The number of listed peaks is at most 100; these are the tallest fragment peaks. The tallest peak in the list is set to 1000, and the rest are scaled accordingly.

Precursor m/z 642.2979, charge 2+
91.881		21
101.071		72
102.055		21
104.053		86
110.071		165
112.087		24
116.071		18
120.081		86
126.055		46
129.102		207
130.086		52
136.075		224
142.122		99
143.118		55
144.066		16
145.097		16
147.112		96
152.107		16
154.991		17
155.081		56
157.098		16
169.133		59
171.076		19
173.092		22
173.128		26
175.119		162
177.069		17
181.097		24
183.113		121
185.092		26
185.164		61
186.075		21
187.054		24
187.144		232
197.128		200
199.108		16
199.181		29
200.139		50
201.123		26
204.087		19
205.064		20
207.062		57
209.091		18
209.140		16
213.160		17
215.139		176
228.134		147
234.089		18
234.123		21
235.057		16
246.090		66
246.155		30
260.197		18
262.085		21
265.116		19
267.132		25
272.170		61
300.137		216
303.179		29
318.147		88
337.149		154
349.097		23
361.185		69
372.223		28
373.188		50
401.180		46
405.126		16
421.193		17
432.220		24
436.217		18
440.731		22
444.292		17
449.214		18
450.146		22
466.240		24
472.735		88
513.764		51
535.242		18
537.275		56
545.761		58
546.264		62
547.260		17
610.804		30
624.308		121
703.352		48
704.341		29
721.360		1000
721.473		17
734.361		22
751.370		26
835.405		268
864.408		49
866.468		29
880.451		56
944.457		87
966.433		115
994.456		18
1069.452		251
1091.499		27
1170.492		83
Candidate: ITCMNPSAYQR - 0.99
Elemental formula: C53H86N16O17S2 | Precursor error: +1.1 ppm | From protein: Versican core protein (VCAN, P13611) | Organism: Homo sapiens | Neutral mass: 1282.581 Da | Order taken from the database: none
Matched peaks:
- 101.071: imm Q
- 104.053: imm M
- 112.087: imm R-NH3
- 136.075: imm Y
- 157.098: int(PS-CO)
- 175.119: y1
- 177.069: int(TC-CO)
- 185.092: int(PS)
- 187.054: int(TC-H2O)
- 187.144: a2
- 197.128: b2-H2O
- 205.064: int(TC)
- 207.062: int(CM-CO)
- 215.139: b2
- 235.057: int(CM)
- 246.090: int(MN)
- 300.137: b3-H2O
- 303.179: y2
- 318.147: b3
- 349.097: int(CMN)
- 361.185: y6++
- 449.214: y3-NH3
- 450.146: int(TCMN)
- 466.240: y3
- 537.275: y4
- 624.308: y5
- 703.352: y6-H2O
- 704.341: y6-NH3
- 721.360: y6
- 835.405: y7
- 966.433: y8
- 1069.452: y9
- 1170.492: y10

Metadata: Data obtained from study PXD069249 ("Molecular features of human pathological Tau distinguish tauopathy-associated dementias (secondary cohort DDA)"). Organism of origin: Homo sapiens. The sample: material: brain tissue, Brodmann area 39; extract: sarkosyl-insoluble fraction; clinical group: progressive supranuclear palsy. The proteins were cleaved with trypsin. These are HCD spectra acquired on Q Exactive HF.